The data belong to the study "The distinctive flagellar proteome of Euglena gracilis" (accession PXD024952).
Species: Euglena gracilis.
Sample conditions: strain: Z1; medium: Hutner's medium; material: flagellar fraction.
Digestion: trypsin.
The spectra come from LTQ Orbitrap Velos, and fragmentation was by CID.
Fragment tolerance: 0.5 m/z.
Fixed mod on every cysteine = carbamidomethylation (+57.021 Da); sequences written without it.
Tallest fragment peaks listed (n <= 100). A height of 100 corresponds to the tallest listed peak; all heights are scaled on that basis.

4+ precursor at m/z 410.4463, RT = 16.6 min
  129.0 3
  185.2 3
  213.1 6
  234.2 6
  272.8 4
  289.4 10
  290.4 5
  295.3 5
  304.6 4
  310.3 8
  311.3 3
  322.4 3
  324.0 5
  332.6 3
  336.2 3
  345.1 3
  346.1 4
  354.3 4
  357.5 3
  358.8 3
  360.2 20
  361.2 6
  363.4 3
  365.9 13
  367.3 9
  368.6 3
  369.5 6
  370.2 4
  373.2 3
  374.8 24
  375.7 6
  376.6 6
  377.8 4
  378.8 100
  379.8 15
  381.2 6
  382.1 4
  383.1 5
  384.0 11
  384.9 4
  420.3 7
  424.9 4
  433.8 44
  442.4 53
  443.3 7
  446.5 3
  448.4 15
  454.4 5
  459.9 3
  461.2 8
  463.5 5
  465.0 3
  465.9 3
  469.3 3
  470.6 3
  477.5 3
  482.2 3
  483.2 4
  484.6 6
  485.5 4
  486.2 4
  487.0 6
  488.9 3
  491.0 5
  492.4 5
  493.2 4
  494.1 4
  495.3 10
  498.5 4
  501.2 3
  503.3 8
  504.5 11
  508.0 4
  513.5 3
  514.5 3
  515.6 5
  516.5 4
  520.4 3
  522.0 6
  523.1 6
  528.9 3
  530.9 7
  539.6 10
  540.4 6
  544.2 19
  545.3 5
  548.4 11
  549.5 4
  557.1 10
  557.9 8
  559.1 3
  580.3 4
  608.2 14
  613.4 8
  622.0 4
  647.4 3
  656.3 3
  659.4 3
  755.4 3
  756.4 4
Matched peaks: {"234.2": "y(2)", "360.2": "a(3)", "365.9": "b(9)+++", "378.8": "y(6)++", "442.4": "b(7)++", "503.3": "b(4)", "504.5": "y(12)+++ or y(8)++", "544.2": "y(4)", "545.3": "y(4) isotope", "548.4": "b(9)++"}
Ranking:
1. KVCDKHDPDFYSK (prob. 99%)
Mods: only the fixed ones
Formula: C72H107N19O23S
Mass error: +3.2 ppm
Bonds covered: 4 of 12
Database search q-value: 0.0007
Neutral mass: 1637.756 Da
Order not shown by the fragments: K1-D4, K5-D7, P8-D9, F10-Y11, S12-K13